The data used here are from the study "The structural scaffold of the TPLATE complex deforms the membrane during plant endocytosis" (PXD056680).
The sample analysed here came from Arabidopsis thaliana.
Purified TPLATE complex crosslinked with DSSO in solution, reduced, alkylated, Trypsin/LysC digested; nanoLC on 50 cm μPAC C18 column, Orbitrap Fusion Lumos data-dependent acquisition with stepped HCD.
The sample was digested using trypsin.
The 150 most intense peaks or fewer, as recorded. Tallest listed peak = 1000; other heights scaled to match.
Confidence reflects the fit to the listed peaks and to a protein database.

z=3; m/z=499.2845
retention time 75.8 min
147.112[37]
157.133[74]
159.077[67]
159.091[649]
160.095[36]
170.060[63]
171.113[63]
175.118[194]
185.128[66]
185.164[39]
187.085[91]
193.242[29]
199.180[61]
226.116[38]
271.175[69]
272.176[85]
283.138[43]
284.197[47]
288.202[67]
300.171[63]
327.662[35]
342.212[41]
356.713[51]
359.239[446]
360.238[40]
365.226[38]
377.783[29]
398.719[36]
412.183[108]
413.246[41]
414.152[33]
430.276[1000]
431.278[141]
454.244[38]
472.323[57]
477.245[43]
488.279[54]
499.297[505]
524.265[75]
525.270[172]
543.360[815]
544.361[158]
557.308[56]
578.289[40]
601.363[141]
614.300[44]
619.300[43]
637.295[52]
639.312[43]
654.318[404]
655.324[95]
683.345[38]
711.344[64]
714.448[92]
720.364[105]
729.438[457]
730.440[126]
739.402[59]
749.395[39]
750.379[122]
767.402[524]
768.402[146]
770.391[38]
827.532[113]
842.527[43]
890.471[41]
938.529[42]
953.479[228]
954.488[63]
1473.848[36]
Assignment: KNPGGAELWLAAIR (prob. 0.99)
Mass error: +0.7 ppm; Precursor neutral mass: 1494.832 Da; Residues whose order the peaks leave open: K1-G5, A6-E7
Assigned peaks: 175.118 (y1 +R); 288.202 (y2 +I); 359.239 (y3 +A); 430.276 (y4 +A); 543.360 (y5 +L); 729.438 (y6 +W); 365.226 (y6 2+); 842.527 (y7 +L); 454.244 (b5); 654.318 (b7 +AE); 327.662 (b7 2+); 767.402 (b8 +L); 953.479 (b9 +W); 477.245 (b9 2+); 271.175 (y2-NH3); 342.212 (y3-NH3); 413.246 (y4-NH3); 356.713 (y6-NH3 2+); 226.116 (b2-NH3); 637.295 (b7-NH3); 749.395 (b8-H2O); 750.379 (b8-NH3); 739.402 (a8); 157.133 (internal LA-CO); 185.128 (internal LA); 272.176 (internal LW-CO); 283.138 (internal PGGA); 300.171 (internal LW); 412.183 (internal PGGAE); 159.091 (Imm-W); 160.095 (Imm-W iso1); 431.278 (y4 iso1); 544.361 (y5 iso1); 655.324 (b7 iso1); 730.440 (y6 iso1); 768.402 (b8 iso1); 954.488 (b9 iso1)